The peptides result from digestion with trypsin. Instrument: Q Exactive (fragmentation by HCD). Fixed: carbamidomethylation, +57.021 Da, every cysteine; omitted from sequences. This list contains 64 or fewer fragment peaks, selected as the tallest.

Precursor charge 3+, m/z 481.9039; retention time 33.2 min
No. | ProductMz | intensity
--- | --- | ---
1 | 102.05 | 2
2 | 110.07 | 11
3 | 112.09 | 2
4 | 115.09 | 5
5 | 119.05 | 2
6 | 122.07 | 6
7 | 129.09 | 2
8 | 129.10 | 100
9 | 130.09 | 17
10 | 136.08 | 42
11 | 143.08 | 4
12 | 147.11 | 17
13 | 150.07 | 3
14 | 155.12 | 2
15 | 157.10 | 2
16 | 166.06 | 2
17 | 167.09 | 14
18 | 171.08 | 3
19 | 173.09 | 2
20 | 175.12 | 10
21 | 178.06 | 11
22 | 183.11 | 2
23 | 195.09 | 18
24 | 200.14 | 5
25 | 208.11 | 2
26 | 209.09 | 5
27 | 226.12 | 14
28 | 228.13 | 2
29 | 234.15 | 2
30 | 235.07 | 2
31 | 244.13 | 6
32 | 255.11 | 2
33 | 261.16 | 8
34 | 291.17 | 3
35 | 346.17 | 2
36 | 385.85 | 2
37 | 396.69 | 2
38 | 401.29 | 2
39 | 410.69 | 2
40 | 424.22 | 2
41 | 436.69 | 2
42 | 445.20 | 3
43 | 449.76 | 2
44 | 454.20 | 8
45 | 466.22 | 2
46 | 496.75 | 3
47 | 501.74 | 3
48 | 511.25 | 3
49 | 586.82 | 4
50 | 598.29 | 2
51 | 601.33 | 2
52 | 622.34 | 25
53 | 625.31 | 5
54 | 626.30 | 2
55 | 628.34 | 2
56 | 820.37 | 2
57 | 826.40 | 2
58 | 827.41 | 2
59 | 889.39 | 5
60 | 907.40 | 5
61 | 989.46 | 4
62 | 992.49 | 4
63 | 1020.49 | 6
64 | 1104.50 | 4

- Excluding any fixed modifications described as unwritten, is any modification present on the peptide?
  Negative.

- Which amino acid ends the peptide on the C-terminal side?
  Lysine (K)

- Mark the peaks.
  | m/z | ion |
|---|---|
| 147.11 | y1 +K |
| 261.16 | y2 +N |
| 424.22 | y3 +Y |
| 625.31 | y10²⁺ |
| 195.09 | b2 +GH |
| 466.22 | b4 +DR |
| 346.17 | b6²⁺ +PQ |
| 820.37 | b7 +E |
| 410.69 | b7²⁺ |
| 907.40 | b8 +S |
| 454.20 | b8²⁺ |
| 1020.49 | b9 +L |
| 129.10 | y1-H2O |
| 130.09 | y1-NH3 |
| 244.13 | y2-NH3 |
| 889.39 | b8-H2O |
| 445.20 | b8-H2O²⁺ |
| 501.74 | b9-H2O²⁺ |
| 167.09 | a2 |
| 992.49 | a9 |
| 226.12 | PQ internal |
| 102.05 | imm E |
| 110.07 | imm H |
| 112.09 | imm R-NH3 |
| 136.08 | imm Y |

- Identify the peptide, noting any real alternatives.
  {"GHDRPQESLYNK": 0.99}